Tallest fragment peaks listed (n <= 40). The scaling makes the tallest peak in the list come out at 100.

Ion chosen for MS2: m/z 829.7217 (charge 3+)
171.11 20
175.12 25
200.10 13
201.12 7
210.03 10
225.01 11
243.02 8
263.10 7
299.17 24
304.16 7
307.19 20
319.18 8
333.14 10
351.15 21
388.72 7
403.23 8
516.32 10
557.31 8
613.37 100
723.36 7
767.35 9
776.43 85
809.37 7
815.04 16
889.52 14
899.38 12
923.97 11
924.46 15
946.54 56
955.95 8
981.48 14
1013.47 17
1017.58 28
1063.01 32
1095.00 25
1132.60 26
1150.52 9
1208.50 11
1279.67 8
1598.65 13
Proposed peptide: GLQYDSM[Oxidation]FDLFDAGIYPLVER and a sodium ion in place of a proton (+21.982 Da), position not fixed by the fragments
Certainty: good, 90%
Competing matches: n/a
Neutral mass: 2486.143 Da
Identified fragments:
171.11 20 b2
175.12 25 y1
200.10 13 unassigned
201.12 7 unassigned
210.03 10 unassigned
225.01 11 unassigned
243.02 8 unassigned
263.10 7 internal-FD
299.17 24 b3
304.16 7 y2
307.19 20 y5^2+
319.18 8 unassigned
333.14 10 unassigned
351.15 21 unassigned
388.72 7 y6^2+
403.23 8 y3
516.32 10 y4
557.31 8 unassigned
613.37 100 y5
723.36 7 unassigned
767.35 9 unassigned
776.43 85 y6
809.37 7 unassigned
815.04 16 unassigned
889.52 14 y7
899.38 12 unassigned
923.97 11 unassigned
924.46 15 unassigned
946.54 56 y8
955.95 8 y16^2+
981.48 14 y17-64^2+
1013.47 17 y17^2+
1017.58 28 y9
1063.01 32 y18-64^2+
1095.00 25 y18^2+
1132.60 26 y10
1150.52 9 y19-17^2+
1208.50 11 b10
1279.67 8 y11
1598.65 13 b14

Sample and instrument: The protease used was trypsin. Instrument: Q Exactive.